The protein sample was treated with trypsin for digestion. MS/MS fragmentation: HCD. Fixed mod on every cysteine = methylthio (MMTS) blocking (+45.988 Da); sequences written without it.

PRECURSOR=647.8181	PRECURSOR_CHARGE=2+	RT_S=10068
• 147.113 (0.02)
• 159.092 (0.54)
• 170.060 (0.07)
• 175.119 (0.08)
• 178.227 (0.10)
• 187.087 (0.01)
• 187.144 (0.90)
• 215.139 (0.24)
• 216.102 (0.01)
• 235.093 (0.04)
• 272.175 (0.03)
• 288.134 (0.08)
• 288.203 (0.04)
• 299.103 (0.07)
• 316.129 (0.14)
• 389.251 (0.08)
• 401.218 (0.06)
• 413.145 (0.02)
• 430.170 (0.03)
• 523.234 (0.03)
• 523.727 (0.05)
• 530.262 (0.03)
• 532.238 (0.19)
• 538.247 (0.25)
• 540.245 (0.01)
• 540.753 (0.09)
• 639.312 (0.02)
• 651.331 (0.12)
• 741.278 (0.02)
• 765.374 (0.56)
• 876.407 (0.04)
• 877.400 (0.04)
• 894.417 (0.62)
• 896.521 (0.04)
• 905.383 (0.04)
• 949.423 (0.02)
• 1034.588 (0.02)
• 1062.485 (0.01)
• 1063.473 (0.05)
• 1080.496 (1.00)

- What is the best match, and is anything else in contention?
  {"TLWENLCTIR": "very high, 99%"}

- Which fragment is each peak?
  1080.50 [y8+] | 187.14 [a2+] | 894.42 [y7+] | 765.37 [y6+] | 159.09 [immonium W] | 538.25 [y4+] | 215.14 [b2+] | 532.24 [y8-NH3++] | 316.13 [int. WE] | 651.33 [y5+] | 540.75 [y8++] | 389.25 [y3+] | 175.12 [y1+] | 288.13 [int. WE-CO] | 401.22 [b3+] | 1063.47 [y8-NH3+] | 876.41 [y7-H2O+] | 288.20 [y2+] | 430.17 [int. WEN] | 530.26 [b4+] | 1062.49 [y8-H2O+]

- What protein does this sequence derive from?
  DNA-binding protein SATB2 (Satb2, Q8VI24), residues 533 to 542.